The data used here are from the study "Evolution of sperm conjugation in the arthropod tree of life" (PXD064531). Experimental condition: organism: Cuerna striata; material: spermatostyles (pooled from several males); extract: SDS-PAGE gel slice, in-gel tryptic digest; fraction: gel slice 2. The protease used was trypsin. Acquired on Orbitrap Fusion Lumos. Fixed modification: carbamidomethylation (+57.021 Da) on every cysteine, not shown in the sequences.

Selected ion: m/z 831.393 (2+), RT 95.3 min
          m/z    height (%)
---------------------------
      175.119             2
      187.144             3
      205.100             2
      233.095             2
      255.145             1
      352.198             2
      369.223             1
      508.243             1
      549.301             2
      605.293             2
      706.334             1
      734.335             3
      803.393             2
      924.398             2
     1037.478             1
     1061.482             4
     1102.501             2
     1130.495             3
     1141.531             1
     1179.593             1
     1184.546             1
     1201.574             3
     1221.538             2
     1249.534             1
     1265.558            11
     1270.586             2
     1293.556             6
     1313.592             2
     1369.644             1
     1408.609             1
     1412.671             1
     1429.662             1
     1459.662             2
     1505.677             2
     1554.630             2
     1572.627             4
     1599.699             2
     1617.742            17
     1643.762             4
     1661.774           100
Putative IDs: {"TMVEFLGQMAYPPR with a sodium ion in place of a proton (+21.982 Da); the site is not settled": "40%"}
Precursor neutral mass: 1660.771 Da
Peaks accounted for:
* 175.119 = y1
* 205.100 = a2
* 233.095 = b2
* 255.145 = y2-NH3
* 352.198 = y3-NH3
* 369.223 = y3
* 706.334 = y12-H2O++
* 1102.501 = a10
* 1130.495 = b10
* 1179.593 = y10
* 1265.558 = a11
* 1293.556 = b11
* 1313.592 = y11-NH3
* 1412.671 = y12-NH3
* 1661.774 = prec